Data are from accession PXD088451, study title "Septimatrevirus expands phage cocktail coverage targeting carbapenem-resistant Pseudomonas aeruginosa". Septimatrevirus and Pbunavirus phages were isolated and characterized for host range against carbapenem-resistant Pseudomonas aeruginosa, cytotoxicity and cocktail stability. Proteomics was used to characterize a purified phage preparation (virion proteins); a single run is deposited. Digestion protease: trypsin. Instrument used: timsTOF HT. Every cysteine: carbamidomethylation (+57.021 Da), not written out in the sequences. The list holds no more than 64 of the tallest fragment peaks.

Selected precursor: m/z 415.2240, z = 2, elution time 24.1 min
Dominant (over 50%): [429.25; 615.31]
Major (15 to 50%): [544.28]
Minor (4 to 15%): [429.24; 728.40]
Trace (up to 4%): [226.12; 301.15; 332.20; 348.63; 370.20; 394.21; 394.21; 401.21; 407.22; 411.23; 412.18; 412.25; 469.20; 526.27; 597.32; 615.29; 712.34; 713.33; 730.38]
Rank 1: TLADPQGK
Conf.: 0.99
Modifications: none
Molecular formula: C35H60N10O13
Calculated mass: 828.4341 Da
Bonds covered: 5 of 7
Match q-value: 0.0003
Measured neutral mass: 828.433 Da
Residues the ladder does not order: Q6-K8
Marked peaks: internal PQ = 226.12, y3 = 332.20, b4 = 401.21, internal ADPQ = 412.18, y4 = 429.25, y5 = 544.28, y6 = 615.31, y7 = 728.40